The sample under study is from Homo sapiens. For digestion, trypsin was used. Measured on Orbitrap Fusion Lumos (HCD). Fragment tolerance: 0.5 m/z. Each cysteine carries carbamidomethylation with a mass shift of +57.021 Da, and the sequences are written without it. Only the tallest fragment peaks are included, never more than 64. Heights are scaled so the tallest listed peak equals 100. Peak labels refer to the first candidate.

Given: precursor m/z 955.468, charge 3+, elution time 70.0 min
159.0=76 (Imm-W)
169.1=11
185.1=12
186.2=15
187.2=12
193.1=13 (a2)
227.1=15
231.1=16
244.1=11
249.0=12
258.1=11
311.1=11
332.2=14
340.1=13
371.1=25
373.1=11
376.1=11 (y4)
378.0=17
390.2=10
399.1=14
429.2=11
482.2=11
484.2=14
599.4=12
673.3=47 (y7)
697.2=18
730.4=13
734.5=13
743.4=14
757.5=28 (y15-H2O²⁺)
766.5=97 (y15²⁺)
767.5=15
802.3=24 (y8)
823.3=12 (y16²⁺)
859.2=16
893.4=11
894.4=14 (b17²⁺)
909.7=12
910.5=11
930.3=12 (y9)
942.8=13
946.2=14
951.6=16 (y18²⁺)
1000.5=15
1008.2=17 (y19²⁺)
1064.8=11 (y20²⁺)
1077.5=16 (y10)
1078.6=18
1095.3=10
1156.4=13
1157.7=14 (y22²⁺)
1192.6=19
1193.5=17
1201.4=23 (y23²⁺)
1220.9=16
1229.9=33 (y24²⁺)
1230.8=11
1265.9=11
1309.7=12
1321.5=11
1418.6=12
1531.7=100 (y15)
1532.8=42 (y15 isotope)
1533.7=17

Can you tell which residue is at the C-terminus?
Residue: arginine (R).

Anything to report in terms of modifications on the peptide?
No, nothing to report.

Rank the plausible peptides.
GYWGSGELLEQIPGGKDFQEPSISGGR
Posterior probability: 98%

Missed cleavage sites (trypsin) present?
1 left uncut: after K16.

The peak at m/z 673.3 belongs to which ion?
At m/z 673.3 the ion is y7, which denotes the last 7 residues (PSISGGR), charge 1+.

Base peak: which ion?
m/z 1531.7 = y15; the last 15 residues (PGGKDFQEPSISGGR), charge 1+.